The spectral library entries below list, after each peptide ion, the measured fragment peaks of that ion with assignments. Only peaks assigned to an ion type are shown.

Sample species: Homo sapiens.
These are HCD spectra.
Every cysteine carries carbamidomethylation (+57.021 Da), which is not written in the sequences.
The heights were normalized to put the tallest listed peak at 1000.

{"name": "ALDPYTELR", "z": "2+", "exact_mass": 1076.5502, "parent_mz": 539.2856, "mz": [136.076,157.135,175.120,185.095,185.130,201.125,213.088,229.120,233.130,261.125,288.205,300.157,341.184,376.151,380.706,389.711,417.248,438.219,447.225,518.297,681.360,778.414,893.442], "i": [33,603,32,30,473,92,31,100,33,19,74,414,26,19,33,633,33,33,356,147,106,1000,614], "assignment": ["Imm-Y","a(2)","y(1)","int DP-CO","b(2)","int LD-CO","int DP","int LD","int PY-CO","int PY","y(2)","b(3)","y(5)^2+","int DPY","y(6)-H2O^2+","y(6)^2+","y(3)","y(7)-H2O^2+","y(7)^2+","y(4)","y(5)","y(6)","y(7)"]}
Certainty: 0.99

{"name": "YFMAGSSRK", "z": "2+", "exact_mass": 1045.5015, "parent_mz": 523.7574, "mz": [120.081,129.066,129.103,130.087,136.076,147.113,175.090,203.086,216.098,251.122,279.117,283.144,311.139,390.247,442.179,517.274,534.300,588.315,605.337,718.366,719.356,736.378,883.445], "i": [456,35,100,38,775,74,75,50,47,147,48,1000,544,25,73,33,440,26,696,30,58,944,124], "assignment": ["Imm-F","int AG","y(1)-H2O","y(1)-NH3","Imm-Y","y(1)","int MA-CO","int MA","int AGS","int FM-CO","int FM","a(2)","b(2)","y(3)","b(3)","y(5)-NH3","y(5)","y(6)-NH3","y(6)","y(7)-H2O","y(7)-NH3","y(7)","y(8)"]}
Certainty: 0.99

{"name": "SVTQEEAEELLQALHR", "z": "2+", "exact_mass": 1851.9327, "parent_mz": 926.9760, "mz": [110.072,159.114,175.120,187.109,201.088,201.124,227.177,230.115,242.151,258.110,270.145,288.157,312.181,359.158,416.216,425.267,488.203,496.303,527.249,545.265,624.361,674.306,727.337,737.447,774.393,825.420,833.926,850.532,917.978,979.575,1108.614,1179.656,1290.686,1291.671,1292.664,1293.662,1308.698,1437.734], "i": [133,461,670,533,155,148,216,683,204,150,176,195,643,388,130,381,157,824,147,214,821,139,131,838,127,151,394,678,143,761,984,1000,117,157,177,194,730,618], "assignment": ["Imm-H","a(2)","y(1)","b(2)","int EA","int VT","int LL","int TQ","int LQ","int QE","b(3)-H2O","b(3)","y(2)","int TQE","b(4)","y(3)","int TQEE","y(4)","b(5)-H2O","b(5)","y(5)","b(6)","b(7)-H2O","y(6)","y(13)-H2O^2+","y(14)-NH3^2+","y(14)^2+","y(7)","precursor-H2O^2+","y(8)","y(9)","y(10)","y(11)-H2O","y(11)-NH3","y(11)-NH3 isotope","y(11)-NH3 2nd isotope","y(11)","y(12)"]}
Certainty: 0.99